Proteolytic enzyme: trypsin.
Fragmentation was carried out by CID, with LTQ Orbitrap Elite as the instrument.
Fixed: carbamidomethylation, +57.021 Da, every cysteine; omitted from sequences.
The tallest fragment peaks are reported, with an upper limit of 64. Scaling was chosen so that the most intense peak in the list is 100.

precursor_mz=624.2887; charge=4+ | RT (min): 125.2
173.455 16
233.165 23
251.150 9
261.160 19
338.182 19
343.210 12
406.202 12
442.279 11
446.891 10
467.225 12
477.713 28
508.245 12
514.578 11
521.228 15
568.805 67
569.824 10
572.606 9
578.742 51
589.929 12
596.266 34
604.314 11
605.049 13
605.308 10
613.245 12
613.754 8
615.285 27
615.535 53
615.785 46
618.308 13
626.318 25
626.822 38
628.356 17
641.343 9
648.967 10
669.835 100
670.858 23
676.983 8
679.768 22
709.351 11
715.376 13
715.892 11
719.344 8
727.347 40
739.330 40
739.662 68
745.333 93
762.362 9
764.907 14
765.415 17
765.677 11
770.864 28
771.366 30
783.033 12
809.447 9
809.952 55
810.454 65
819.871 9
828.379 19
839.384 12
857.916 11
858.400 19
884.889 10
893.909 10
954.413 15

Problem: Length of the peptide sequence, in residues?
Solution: 20 amino acid residues.

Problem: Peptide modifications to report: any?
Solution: Negative.

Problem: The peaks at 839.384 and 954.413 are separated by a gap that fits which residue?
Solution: The gap comes to 115.029. The residue that fits is aspartate (D), residue mass 115.027.

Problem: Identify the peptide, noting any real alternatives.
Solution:
- FLFHMYDSDSDGRITLEEYR 0.99

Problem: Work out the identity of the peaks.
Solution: y11^2+ (669.835), y18^3+ (745.333), y9^2+ (568.805), b9^2+ (578.742), y12^2+ (727.347), y10^2+ M+1 (626.822), y4 (596.266), y13^2+ M+1 (771.366), y13^2+ (770.864), b7^2+ (477.713), y10^2+ (626.318), a2 (233.165), b11^2+ (679.768), b2 (261.160), y2 (338.182), y14^2+ (828.379), b8^2+ (521.228), b7 (954.413), y3 (467.225), y19^3+ (783.033), b6 (839.384), y5 (709.351), b15-NH3^2+ (884.889), y11^3+ (446.891), y14-NH3^2+ (819.871)

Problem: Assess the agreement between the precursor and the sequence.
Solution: The calculated m/z is 624.2890, so the error is -0.6 ppm.

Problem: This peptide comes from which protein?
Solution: Calcineurin B homologous protein 3 (Tesc, Q9JKL5), residues 117 to 136.